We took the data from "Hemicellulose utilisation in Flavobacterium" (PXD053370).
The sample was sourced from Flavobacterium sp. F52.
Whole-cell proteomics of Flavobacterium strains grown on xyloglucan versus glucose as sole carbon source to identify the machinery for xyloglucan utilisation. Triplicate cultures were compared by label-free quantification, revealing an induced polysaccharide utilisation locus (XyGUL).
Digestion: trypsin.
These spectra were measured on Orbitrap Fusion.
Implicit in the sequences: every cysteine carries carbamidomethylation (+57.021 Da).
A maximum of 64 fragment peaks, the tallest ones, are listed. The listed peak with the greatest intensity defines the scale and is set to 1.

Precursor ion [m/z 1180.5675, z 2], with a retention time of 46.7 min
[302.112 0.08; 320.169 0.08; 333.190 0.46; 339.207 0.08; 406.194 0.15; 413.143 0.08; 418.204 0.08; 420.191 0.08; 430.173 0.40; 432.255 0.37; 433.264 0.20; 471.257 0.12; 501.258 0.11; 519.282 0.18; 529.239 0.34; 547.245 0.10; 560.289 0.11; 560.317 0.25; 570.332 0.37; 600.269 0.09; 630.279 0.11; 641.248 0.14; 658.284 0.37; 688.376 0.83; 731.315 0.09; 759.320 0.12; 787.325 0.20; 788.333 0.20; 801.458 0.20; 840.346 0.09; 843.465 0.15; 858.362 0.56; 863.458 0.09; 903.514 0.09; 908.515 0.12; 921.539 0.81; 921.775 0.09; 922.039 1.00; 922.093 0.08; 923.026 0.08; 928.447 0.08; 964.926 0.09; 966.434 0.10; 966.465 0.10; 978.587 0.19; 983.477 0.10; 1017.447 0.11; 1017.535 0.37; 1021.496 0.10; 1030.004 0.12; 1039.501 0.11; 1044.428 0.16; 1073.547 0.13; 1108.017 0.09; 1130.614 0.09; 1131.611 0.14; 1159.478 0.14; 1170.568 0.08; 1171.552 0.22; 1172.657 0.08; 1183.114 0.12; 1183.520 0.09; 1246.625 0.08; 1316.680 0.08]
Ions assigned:
333.19,y2 +WK
432.26,y3 +V
560.32,y4 +Q
688.38,y5 +Q
801.46,y6 +I
1017.54,y8 +DT
1130.61,y9 +I
1316.68,y11 +DA
1030.00,y17++
302.11,b2 +WD
430.17,b3 +Q
529.24,b4 +V
658.28,b5 +E
787.33,b6 +E
858.36,b7 +A
1044.43,b8 +W
1159.48,b9 +D
1021.50,y17-NH3++
413.14,b3-NH3
641.25,b5-NH3
840.35,b7-H2O
1171.55,p-H2O++
471.26,int TIQQ
Peptide candidates:
1. WDQVEEAWDAIDTIQQVWK	0.90
Elemental formula: C108H154N26O34 | Theoretical neutral mass: 2359.1121 Da | Error: +3.5 ppm | Share of listed intensity explained: 47% | Bond coverage: 15 of 18 | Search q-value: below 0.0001 | Protein: Glucose-6-phosphate 1-dehydrogenase (zwf, A0A444VZI0) | Protein positions: 444-462